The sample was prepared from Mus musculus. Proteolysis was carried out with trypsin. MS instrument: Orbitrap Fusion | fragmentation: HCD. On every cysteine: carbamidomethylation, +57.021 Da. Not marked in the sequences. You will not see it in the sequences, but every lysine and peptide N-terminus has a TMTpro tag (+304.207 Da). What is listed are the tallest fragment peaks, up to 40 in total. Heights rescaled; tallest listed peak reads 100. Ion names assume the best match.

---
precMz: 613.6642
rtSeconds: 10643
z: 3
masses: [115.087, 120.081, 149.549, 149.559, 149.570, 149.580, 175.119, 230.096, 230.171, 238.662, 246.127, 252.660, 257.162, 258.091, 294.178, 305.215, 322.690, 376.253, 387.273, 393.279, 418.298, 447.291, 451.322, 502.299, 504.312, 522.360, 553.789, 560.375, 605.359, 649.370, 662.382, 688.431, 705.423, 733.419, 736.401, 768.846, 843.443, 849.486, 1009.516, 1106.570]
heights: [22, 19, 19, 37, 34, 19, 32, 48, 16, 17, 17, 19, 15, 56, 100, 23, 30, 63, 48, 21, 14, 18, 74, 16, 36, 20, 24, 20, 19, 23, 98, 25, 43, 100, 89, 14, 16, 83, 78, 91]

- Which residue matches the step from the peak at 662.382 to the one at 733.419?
  The step is 71.037; alanine (A) has residue mass 71.037 and matches it.

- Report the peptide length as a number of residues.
  Residue count: 14.

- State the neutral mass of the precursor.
  First m/z − 1.00728, then × 3: 1837.971 Da.

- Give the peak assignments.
  - 733.42: b5+
- 662.38: b4+
- 1106.57: y9+
- 736.40: y6+
- 849.49: y7+
- 1009.52: y8+
- 376.25: b1+
- 258.09: internal-PC
- 387.27: y3+
- 230.10: internal-PC-CO
- 705.42: a5+
- 504.31: b2+
- 175.12: y1+
- 553.79: y9++
- 305.22: whole tag
- 649.37: y5+
- 605.36: b3+
- 120.08: immonium F
- 502.30: y4+
- 257.16: y2-NH3+

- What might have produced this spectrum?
  AQTGAPCLSFDIVR
Probability: 99%

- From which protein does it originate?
  Glutamate-rich WD repeat-containing protein 1 (Grwd1, Q810D6), residues 60 to 73.

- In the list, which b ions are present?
  b1, b2, b3, b4 and b5.